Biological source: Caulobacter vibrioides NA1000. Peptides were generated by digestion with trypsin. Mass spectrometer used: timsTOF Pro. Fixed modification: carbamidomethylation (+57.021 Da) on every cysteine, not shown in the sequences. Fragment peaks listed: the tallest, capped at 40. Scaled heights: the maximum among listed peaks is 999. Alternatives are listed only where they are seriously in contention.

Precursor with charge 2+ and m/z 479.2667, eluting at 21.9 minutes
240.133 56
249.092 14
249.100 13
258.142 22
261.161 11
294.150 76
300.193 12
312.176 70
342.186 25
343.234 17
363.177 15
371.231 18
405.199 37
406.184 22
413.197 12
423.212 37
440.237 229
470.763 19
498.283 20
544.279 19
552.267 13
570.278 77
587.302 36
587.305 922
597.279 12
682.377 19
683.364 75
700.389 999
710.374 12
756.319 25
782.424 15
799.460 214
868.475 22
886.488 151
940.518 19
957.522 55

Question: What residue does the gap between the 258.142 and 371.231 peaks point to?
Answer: The residue mass of leucine or isoleucine (L/I) is 113.084, which matches the gap of 113.089.

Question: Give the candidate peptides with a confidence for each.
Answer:
  ASVLFQHR: confident, 99%

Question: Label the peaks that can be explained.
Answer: {"240.133": "b3-H2O", "258.142": "b3", "261.161": "internal LF", "294.150": "y4²⁺", "300.193": "internal SVL", "312.176": "y2", "342.186": "y5-NH3²⁺", "343.234": "a4", "371.231": "b4", "413.197": "internal FQH", "423.212": "y3-NH3", "440.237": "y3", "570.278": "y4-NH3", "587.305": "y4", "683.364": "y5-NH3", "700.389": "y5", "782.424": "y6-NH3", "799.460": "y6", "868.475": "y7-H2O", "886.488": "y7", "957.522": "parent"}

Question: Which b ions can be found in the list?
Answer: b3 and b4.

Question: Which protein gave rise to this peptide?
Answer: TonB-dependent receptor (CCNA_02048, A0A0H3C9P0), residues 207 to 214.